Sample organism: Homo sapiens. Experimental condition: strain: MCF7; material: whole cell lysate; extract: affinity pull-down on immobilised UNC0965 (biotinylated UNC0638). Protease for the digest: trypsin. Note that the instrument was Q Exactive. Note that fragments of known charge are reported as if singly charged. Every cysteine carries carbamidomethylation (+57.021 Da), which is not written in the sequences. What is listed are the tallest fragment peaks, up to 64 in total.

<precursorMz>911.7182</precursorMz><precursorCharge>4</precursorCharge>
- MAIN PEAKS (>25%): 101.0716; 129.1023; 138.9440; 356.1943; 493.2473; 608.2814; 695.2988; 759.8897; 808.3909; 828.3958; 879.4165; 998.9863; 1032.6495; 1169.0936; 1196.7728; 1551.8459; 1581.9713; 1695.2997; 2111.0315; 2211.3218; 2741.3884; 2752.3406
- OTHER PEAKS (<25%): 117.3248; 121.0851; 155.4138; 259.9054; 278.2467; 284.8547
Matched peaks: {"y4": 493.2473, "y5": 608.2814, "y6": 695.2988, "y7": 808.3909, "y8": 879.4165, "b14 2+": 828.3958, "y1-H2O": 129.1023, "internal-LQN": 356.1943, "immonium Q": 101.0716}
Candidates:
* KEDELNSVDDIHFLVLQNLIQSTLALSDSQMK	weak, 60%
* another sequence or form	weak, 40%
Precursor neutral mass: 3642.844 Da